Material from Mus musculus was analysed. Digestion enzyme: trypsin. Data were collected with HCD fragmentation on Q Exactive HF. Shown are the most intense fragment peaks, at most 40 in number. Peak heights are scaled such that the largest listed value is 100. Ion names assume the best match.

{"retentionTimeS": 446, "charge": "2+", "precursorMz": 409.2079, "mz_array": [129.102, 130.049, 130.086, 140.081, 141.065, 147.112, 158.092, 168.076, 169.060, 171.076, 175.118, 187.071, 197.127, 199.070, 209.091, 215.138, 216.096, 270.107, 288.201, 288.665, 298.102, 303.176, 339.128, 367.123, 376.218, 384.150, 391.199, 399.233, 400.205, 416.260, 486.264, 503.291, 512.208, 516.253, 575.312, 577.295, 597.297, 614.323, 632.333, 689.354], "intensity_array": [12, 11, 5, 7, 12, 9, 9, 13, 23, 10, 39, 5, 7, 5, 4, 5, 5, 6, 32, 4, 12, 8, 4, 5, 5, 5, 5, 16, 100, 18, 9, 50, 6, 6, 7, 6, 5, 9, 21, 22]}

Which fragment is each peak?
a2 158.092
b2-18 168.076
b2-17 169.060
y1 175.118
internal GE 187.071
internal SQ 216.096
y2 288.201
b3-17 298.102
b4-18 384.150
y3-17 399.233
parent-18^2 400.205
y3 416.260
y4-17 486.264
y4 503.291
b5-18 512.208
y5-18 614.323
y5 632.333
y6 689.354

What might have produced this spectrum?
1. QGESQLR: 99%